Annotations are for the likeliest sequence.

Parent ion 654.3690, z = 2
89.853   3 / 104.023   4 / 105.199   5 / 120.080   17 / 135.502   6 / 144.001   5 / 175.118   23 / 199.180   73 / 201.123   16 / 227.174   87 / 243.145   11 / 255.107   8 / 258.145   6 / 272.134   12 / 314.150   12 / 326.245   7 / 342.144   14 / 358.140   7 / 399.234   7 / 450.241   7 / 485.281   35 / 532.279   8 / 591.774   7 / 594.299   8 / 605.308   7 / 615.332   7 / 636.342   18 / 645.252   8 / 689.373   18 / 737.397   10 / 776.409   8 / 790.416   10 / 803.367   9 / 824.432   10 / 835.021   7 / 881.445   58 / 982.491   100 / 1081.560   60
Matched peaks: {"175.118": "y1", "636.342": "y6", "737.397": "y7", "824.432": "y8", "881.445": "y9", "982.491": "y10", "1081.560": "y11", "227.174": "b2", "326.245": "b3", "399.234": "y4-NH3", "532.279": "y11-H2O(2+)", "199.180": "a2", "201.123": "internal-VT", "258.145": "internal-VTG"}
Likeliest peptide: ILVTGSTGYLGAR
Estimated probability: 99%
Modifications: none
Chemical formula: C58H98N16O18
Error: -0.8 ppm
Bond coverage: 7 of 12
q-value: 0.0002
Measured neutral mass: 1306.723 Da
Residues whose order the peaks leave open: G8-A12

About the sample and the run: The sample analysed here came from Arabidopsis thaliana. Conditions of this sample: material: seedlings; time: 1 week old; genotype: wild type; treatment: GFP-Trap pull-down; extract: GFP-Trap immunoprecipitate, on-bead digest. The proteins were cleaved with trypsin. These are HCD spectra acquired on Orbitrap Eclipse.